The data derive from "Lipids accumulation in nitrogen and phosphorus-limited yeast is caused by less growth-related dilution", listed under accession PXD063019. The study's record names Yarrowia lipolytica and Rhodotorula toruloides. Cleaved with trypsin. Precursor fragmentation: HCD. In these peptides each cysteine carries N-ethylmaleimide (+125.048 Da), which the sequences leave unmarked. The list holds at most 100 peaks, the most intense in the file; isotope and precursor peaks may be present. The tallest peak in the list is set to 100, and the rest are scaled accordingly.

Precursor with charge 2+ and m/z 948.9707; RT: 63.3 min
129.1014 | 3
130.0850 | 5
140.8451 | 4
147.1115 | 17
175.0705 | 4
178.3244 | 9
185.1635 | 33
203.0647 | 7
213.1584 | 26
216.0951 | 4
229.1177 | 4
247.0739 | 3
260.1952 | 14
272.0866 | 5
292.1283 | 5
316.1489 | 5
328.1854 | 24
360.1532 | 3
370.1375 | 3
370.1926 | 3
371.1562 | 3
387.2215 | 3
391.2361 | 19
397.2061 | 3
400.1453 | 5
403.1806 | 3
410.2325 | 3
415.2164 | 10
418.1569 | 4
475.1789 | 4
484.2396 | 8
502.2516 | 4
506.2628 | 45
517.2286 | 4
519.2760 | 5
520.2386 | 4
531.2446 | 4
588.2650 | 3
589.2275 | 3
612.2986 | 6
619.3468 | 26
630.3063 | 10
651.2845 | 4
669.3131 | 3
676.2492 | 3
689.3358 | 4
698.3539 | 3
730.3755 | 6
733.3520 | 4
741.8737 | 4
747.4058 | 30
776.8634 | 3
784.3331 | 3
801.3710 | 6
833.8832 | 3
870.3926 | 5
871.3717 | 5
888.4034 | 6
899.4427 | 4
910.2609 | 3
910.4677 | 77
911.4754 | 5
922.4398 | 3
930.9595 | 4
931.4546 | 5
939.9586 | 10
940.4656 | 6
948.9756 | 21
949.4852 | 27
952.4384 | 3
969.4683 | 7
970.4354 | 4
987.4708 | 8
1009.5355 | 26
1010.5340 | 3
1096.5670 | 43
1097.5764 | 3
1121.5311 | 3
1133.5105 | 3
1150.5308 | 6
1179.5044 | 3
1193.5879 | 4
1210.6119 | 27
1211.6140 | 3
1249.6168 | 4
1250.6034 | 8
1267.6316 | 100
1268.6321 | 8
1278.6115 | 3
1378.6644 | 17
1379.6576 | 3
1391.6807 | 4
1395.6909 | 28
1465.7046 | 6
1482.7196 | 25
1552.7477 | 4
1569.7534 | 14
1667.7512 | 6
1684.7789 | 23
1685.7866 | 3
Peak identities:
147.1115,y1
260.1952,y2
391.2361,y3
506.2628,y4
619.3468,y5
747.4058,y6
910.4677,y7
1009.5355,y8
1096.5670,y9
1210.6119,y10
1267.6316,y11
1395.6909,y12
698.3539,y12(2+)
1482.7196,y13
1569.7534,y14
1684.7789,y15
899.4427,y16(2+)
213.1584,b2
328.1854,b3
415.2164,b4
502.2516,b5
630.3063,b6
801.3710,b8
888.4034,b9
987.4708,b10
1150.5308,b11
1391.6807,b13
129.1014,y1-18
130.0850,y1-17
730.3755,y6-17
1193.5879,y10-17
1249.6168,y11-18
1250.6034,y11-17
1378.6644,y12-17
1465.7046,y13-17
733.3520,y13-17(2+)
776.8634,y14-17(2+)
1667.7512,y15-17
833.8832,y15-18(2+)
397.2061,b4-18
484.2396,b5-18
612.2986,b6-18
669.3131,b7-18
870.3926,b9-18
871.3717,b9-17
969.4683,b10-18
1133.5105,b11-17
185.1635,a2
387.2215,a4
939.9586,parent-18(2+)
948.9756,parent(2+)
175.0705,SS internal
203.0647,DS internal
216.0951,SQ internal
229.1177,LD internal
247.0739,DM internal
292.1283,YQ internal
316.1489,LDS internal
360.1532,SSQG internal
403.1806,LDSS internal
418.1569,DSSQ internal
520.2386,YQID internal
911.4754,y7+i
940.4656,parent-18(2+)+i
949.4852,parent(2+)+i
1010.5340,y8+i
1097.5764,y9+i
1211.6140,y10+i
1268.6321,y11+i
1379.6576,y12-17+i
1685.7866,y15+i
Candidate peptides: {"VLDSSQGNSVYQIDMIK": "99%"}
PTMs: none | Molecular formula: C81H133N21O29S | Intensity explained: 89% | Termini: one end was not made by the enzyme | Order not fixed by the main ion series: none